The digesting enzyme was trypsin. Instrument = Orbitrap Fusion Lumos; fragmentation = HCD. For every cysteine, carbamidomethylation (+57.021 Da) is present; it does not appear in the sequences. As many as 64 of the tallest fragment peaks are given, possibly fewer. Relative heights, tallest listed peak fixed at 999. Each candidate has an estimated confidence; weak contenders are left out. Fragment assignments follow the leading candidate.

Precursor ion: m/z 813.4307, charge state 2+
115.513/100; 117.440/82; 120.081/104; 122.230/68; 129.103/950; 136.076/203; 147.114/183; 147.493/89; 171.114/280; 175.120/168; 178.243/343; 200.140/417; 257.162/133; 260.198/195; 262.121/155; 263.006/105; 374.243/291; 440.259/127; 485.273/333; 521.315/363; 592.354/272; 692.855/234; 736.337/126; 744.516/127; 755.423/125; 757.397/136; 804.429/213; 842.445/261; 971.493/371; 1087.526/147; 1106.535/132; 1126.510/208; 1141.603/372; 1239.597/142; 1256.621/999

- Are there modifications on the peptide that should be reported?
  Yes, specifically deamidation on N5.

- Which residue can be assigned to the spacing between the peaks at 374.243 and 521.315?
  For a gap of 147.072, the match is phenylalanine (F), with residue mass 147.068.

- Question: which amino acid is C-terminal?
  Lysine, K.

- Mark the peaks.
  [(120.081, "imm. F"), (129.103, "y1-H2O+"), (136.076, "imm. Y"), (147.114, "y1+"), (171.114, "b2+"), (200.140, "internal AK"), (257.162, "internal GAK"), (260.198, "y2+"), (262.121, "internal FN"), (374.243, "y3+"), (485.273, "b5+"), (521.315, "y4+"), (592.354, "y5+"), (692.855, "y12++"), (755.423, "y6+"), (804.429, "precursor-H2O++"), (842.445, "y7+"), (971.493, "y8+"), (1141.603, "y10+"), (1239.597, "y11-NH3+"), (1256.621, "y11+")]

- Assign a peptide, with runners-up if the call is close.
  IGAKN[Deamidated]GLESYAFNLK
Probability correct: 99%

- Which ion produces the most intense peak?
  The ion observed at m/z 1256.621 is y11+. It represents the last 11 residues (NGLESYAFNLK), charge 1+.

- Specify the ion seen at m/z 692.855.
  The peak at m/z 692.855 is assigned to y12++, which represents the last 12 residues (KNGLESYAFNLK), charge 2+.

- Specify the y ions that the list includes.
  y1, y2, y3, y4, y5, y6, y7, y8, y10, y11 and y12.